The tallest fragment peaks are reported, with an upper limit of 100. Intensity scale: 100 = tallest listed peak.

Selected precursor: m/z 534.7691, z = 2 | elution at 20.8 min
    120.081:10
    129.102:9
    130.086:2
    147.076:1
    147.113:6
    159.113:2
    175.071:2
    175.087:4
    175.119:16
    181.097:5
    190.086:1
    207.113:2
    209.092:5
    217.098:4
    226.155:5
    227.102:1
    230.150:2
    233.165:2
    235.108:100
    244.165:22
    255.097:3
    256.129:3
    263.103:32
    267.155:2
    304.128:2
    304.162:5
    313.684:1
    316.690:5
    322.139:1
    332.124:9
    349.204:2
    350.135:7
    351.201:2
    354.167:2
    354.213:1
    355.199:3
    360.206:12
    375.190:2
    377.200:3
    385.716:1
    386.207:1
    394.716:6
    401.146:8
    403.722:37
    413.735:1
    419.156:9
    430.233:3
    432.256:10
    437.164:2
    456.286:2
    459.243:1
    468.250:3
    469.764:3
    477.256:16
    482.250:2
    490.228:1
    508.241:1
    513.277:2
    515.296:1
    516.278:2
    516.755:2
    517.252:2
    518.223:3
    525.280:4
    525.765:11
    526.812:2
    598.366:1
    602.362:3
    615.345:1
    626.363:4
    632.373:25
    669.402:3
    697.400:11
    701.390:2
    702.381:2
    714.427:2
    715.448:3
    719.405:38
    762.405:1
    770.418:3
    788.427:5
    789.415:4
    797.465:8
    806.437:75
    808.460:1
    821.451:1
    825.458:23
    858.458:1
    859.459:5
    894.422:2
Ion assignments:
y1 +R 175.119
y2 +E 304.162
y3 +K 432.256
y4^2+ +T 267.155
y5 +V 632.373
y5^2+ 316.690
y6 +S 719.405
y6^2+ 360.206
y7 +S 806.437
y7^2+ 403.722
y8^2+ +F 477.256
b2 +DF 263.103
b3 +S 350.135
b4 +S 437.164
b8 894.422
y4-H2O 515.296
y4-NH3 516.278
y5-NH3 615.345
y6-H2O 701.390
y6-NH3 702.381
y6-H2O^2+ 351.201
y7-H2O 788.427
y7-NH3 789.415
y7-H2O^2+ 394.716
y8-H2O^2+ 468.250
b3-H2O 332.124
b4-H2O 419.156
b5-H2O 518.223
a2 235.108
a3 322.139
parent-H2O^2+ 525.765
internal-SS-CO 147.076
internal-SS 175.071
internal-TK 230.150
internal-SSVT 375.190
immonium F 120.081
Top hit: DFSSVTKER, very high
Modifications: none; Calculated mass: 1067.5247 Da; Explained intensity: 70%; Bond coverage: 8 of 8; Measured neutral mass: 1067.524 Da; Order not fixed by the main ion series: none

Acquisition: Recorded for this sample: run type: standard. Spectra were acquired by HCD fragmentation. Material: synthetic peptides.